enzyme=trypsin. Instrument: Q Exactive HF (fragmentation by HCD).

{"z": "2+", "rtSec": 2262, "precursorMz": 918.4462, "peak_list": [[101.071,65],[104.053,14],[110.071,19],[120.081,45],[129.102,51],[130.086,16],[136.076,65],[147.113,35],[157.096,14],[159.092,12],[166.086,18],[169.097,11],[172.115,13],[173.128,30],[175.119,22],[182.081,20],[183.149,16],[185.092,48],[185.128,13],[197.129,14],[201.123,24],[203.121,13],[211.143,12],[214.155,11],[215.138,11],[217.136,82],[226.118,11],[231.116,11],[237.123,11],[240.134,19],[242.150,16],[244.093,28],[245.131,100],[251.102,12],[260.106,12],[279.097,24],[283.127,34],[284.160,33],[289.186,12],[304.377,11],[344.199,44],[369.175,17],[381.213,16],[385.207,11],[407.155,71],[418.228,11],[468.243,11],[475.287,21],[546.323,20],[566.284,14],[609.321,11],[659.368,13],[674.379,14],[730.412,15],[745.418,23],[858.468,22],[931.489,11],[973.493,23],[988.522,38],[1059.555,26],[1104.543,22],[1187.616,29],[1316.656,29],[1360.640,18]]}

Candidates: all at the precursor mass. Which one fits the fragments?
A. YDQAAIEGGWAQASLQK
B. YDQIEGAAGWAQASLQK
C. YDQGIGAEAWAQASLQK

B (YDQIEGAAGWAQASLQK).

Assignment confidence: 0.99
What each peak is: 101.071: immonium Q, 129.102: y1-H2O+, 130.086: y1-NH3+, 136.076: immonium Y, 147.113: y1+, 159.092: immonium W, 251.102: a2+, 279.097: b2+, 407.155: b3+, 475.287: y4+, 546.323: y5+, 674.379: y6+, 745.418: y7+, 931.489: y8+, 988.522: y9+, 1059.555: y10+, 1187.616: y12+, 1316.656: y13+